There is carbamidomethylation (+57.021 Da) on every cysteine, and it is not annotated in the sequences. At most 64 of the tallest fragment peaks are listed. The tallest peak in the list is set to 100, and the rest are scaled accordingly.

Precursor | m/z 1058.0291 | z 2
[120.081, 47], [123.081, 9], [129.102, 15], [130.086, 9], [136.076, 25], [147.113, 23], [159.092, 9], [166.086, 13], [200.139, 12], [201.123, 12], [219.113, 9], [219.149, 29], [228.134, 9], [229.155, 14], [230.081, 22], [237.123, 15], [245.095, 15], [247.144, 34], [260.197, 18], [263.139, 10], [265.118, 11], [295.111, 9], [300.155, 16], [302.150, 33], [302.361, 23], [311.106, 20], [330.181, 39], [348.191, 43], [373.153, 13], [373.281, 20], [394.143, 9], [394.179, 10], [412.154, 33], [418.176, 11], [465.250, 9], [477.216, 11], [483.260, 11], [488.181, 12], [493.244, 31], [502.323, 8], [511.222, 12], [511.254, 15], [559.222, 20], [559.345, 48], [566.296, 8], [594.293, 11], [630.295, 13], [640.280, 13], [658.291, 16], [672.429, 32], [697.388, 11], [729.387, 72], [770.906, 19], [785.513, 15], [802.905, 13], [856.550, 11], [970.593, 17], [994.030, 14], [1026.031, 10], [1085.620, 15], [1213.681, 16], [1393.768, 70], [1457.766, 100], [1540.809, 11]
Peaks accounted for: y1 (147.113); y2 (260.197); y3 (373.281); y4 (502.323); y5 (559.345); y6 (672.429); y7 (785.513); y8 (856.550); y9 (970.593); y10 (1085.620); y11 (1213.681); y13 (1457.766); y13++ (729.387); y14++ (802.905); b2 (247.144); b3 (348.191); b4 (511.254); b5 (658.291); y1-H2O (129.102); y1-NH3 (130.086); y13-CH4SO (1393.768); y13-CH4SO++ (697.388); y14-CH4SO (1540.809); y14-CH4SO++ (770.906); b3-H2O (330.181); b4-H2O (493.244); b5-CH4SO (594.293); b5-H2O (640.280); a2 (219.149); a4 (483.260); a5 (630.295); prec-CH4SO++ (1026.031); int VT (201.123); int TY-CO (237.123); int M[+15.9949]P (245.095); int TY (265.118); int LGE (300.155); int YM[+15.9949] (311.106); int PM[+15.9949]Q (373.153); int TYM[+15.9949]-H2O (394.143); int TYM[+15.9949] (412.154); int PM[+15.9949]QD (488.181); int VTYM[+15.9949] (511.222); immonium F (120.081); immonium Y (136.076)
Plausible peptides:
1. FVTYM[+15.9949]PM[+15.9949]QDNALLGELLK (prob. 0.99)
Mass error: +0.4 ppm
Taxon: Legionella pneumophila
Precursor neutral mass: 2114.044 Da
Order not fixed by the main ion series: F1-V2, P6-M7

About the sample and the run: The sample analysed here came from Legionella pneumophila. For digestion, trypsin was used. The peptide ions were fragmented by HCD; the mass spectrometer was Q Exactive.